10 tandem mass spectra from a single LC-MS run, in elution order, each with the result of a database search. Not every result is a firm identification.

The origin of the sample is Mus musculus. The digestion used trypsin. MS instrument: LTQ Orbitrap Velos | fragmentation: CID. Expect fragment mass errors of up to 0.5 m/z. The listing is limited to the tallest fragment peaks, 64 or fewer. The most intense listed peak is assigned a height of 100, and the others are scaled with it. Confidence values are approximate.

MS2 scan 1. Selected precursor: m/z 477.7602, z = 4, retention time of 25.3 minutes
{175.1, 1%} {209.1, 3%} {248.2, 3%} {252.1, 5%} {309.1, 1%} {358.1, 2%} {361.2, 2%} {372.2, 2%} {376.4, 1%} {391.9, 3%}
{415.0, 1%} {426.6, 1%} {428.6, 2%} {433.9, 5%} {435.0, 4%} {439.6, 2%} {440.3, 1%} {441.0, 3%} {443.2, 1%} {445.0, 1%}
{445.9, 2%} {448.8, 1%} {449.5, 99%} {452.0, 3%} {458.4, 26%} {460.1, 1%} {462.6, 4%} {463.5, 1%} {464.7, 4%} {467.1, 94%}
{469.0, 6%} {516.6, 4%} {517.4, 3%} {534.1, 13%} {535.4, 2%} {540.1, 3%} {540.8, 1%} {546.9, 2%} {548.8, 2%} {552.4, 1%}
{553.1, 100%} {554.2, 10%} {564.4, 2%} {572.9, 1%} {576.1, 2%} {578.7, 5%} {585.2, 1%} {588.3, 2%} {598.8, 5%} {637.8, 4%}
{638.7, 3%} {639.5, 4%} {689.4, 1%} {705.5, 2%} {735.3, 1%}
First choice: (+229.16)-C(+125.05)PEVTPPELATLQR
Confidence in the match: 0.45
Observed mass: 1907.012 Da
Peak annotations:
588.3,y5
458.4,b1

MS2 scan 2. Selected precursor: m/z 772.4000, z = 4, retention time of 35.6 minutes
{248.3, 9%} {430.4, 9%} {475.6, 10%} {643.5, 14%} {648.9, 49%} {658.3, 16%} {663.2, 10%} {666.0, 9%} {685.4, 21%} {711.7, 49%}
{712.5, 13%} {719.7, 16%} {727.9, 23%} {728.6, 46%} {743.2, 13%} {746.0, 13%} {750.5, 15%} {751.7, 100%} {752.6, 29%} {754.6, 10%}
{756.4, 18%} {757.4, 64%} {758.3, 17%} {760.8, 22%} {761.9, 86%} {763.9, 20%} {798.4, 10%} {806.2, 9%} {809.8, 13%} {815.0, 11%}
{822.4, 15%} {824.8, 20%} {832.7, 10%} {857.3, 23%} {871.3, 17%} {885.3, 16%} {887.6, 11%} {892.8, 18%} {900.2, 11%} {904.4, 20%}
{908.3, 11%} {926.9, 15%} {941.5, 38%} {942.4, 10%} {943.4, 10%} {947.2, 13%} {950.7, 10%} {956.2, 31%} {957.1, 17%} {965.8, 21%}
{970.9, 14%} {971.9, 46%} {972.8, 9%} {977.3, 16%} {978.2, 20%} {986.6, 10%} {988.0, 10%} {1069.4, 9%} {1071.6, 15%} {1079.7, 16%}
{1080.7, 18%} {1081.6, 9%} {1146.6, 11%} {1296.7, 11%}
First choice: no peptide assigned
Observed mass: 3085.571 Da

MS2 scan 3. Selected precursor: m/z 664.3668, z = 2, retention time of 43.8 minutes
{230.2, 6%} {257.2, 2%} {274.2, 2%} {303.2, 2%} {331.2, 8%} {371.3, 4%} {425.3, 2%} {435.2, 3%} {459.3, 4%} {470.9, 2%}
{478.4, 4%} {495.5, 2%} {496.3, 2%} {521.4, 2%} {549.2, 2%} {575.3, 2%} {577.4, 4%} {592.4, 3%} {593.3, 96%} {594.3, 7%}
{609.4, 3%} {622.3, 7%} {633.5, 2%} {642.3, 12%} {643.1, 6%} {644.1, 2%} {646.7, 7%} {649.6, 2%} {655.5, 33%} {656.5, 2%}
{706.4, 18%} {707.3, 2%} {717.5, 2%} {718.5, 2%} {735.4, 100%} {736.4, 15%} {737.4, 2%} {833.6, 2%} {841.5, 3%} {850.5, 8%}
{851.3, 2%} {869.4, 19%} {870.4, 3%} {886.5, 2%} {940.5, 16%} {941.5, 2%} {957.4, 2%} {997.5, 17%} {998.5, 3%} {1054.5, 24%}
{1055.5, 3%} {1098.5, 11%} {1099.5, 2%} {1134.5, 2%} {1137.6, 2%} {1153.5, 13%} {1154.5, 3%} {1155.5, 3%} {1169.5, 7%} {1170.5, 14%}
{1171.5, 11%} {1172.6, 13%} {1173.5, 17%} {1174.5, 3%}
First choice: unidentified
Observed mass: 1326.719 Da

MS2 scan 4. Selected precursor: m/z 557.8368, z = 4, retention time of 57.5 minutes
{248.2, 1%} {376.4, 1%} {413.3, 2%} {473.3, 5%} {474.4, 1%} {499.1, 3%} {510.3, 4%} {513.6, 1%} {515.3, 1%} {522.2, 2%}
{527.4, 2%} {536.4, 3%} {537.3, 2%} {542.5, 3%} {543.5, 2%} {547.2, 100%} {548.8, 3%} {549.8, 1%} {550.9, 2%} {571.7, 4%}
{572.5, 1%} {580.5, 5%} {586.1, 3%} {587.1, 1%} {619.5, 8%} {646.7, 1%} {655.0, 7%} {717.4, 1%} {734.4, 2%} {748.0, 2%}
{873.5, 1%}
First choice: no peptide assigned
Observed mass: 2227.318 Da

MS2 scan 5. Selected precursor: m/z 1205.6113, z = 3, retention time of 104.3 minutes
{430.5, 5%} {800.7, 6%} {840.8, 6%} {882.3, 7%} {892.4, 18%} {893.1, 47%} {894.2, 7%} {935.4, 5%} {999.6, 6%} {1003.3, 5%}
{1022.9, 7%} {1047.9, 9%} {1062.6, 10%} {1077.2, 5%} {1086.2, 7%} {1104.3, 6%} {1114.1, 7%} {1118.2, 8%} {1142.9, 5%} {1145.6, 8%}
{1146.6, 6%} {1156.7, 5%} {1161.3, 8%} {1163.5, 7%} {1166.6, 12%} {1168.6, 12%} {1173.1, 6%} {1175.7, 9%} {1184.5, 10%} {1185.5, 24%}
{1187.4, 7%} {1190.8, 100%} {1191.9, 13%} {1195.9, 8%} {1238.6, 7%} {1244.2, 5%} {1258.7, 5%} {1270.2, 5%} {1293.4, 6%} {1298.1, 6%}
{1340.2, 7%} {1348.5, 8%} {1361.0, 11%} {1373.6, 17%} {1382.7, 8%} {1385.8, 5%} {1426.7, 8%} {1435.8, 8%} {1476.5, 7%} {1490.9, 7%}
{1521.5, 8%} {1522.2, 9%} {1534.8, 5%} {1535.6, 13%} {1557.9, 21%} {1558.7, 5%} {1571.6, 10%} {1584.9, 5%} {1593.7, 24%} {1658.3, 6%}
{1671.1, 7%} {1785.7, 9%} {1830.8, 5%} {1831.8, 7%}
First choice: no peptide assigned
Observed mass: 3613.812 Da

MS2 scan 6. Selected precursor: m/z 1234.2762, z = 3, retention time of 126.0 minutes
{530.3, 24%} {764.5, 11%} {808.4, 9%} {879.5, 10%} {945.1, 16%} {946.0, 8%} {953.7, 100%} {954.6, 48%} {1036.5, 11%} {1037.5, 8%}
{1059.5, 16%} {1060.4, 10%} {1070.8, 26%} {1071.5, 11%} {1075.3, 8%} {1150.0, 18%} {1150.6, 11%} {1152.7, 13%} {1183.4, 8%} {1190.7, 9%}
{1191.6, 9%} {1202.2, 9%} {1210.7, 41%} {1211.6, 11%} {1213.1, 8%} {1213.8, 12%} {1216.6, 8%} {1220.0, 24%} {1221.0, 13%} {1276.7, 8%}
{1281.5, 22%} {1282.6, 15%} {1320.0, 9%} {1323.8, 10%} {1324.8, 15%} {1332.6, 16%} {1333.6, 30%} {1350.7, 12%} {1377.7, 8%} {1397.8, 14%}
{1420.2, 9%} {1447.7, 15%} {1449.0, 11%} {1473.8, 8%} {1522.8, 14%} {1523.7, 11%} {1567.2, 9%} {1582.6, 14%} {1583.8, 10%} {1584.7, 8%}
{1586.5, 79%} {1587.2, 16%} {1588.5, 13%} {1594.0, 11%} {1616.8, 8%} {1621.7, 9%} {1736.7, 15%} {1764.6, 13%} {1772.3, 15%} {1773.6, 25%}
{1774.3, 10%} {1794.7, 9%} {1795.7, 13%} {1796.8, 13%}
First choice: no reliable match
Observed mass: 3699.807 Da

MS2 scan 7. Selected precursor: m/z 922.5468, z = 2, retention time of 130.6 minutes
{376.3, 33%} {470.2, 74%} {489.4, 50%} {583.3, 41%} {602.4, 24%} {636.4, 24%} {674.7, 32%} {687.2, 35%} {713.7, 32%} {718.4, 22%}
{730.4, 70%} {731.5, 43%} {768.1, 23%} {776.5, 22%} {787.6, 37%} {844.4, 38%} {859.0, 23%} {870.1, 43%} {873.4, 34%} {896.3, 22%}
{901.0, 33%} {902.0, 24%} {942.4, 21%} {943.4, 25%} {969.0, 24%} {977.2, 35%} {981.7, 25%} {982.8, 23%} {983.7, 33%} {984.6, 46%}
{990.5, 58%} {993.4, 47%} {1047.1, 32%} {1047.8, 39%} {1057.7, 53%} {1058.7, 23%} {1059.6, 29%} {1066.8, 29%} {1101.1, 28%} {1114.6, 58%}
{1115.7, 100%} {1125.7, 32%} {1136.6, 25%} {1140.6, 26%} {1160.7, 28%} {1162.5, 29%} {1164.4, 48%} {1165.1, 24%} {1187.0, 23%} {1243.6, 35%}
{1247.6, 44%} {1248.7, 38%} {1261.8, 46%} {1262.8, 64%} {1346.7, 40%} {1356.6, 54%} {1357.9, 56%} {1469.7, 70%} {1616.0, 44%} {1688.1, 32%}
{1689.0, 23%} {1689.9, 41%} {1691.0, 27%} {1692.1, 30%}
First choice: unassigned
Observed mass: 1843.079 Da

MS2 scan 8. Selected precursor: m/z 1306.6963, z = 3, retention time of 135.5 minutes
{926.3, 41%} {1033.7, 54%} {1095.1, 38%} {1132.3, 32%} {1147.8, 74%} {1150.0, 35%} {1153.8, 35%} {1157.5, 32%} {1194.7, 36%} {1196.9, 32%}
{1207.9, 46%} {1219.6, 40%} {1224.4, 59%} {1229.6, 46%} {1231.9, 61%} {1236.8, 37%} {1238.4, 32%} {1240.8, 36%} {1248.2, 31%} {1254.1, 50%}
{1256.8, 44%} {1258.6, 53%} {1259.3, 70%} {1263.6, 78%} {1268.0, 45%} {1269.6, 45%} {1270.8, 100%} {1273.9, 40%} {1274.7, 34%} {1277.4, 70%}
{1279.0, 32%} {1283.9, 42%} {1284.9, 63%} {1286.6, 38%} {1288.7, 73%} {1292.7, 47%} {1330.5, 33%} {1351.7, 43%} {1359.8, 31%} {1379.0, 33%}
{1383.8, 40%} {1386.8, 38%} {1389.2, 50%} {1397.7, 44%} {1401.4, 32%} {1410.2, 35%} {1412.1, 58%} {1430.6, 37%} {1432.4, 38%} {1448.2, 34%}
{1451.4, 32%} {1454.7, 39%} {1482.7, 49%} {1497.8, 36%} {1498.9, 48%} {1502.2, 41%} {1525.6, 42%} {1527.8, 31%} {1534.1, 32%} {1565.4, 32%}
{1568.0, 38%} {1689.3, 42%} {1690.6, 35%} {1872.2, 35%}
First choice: unknown
Observed mass: 3917.067 Da

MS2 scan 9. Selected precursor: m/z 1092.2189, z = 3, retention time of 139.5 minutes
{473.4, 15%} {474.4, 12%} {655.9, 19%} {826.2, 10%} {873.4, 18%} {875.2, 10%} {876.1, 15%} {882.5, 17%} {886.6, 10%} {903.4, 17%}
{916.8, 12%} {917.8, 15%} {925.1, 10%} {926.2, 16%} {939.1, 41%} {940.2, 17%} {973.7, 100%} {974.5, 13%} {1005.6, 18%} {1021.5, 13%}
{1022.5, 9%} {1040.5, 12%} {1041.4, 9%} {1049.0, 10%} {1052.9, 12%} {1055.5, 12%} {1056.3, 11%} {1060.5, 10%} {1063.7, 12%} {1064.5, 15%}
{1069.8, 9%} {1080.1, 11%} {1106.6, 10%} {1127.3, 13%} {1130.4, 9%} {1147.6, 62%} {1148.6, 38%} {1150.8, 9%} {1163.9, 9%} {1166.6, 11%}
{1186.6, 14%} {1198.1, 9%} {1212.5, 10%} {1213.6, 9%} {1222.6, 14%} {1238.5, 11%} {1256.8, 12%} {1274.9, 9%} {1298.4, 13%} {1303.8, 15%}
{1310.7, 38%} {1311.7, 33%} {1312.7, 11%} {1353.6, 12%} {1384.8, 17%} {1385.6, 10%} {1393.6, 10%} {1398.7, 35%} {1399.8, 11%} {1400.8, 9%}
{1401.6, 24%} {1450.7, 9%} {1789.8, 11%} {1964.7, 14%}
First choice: no reliable match
Observed mass: 3273.635 Da

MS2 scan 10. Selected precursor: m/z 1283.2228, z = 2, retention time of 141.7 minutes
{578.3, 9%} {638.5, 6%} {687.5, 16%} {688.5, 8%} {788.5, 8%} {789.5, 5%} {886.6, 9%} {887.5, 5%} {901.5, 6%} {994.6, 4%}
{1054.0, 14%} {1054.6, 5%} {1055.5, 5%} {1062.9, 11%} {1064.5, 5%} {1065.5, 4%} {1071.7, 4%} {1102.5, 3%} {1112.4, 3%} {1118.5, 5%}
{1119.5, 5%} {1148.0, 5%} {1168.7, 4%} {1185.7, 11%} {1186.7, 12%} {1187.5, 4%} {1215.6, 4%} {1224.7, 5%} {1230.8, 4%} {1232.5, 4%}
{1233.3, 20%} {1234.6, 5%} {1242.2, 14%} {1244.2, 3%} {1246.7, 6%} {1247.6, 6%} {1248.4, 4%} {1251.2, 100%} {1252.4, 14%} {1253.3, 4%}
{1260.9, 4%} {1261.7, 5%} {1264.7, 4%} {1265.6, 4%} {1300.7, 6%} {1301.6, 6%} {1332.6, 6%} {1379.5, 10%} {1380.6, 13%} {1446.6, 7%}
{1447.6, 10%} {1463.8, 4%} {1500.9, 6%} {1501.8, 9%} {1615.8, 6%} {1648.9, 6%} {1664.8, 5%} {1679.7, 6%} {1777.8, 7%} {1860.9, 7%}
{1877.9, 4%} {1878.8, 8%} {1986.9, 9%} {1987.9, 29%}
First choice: none found
Observed mass: 2564.431 Da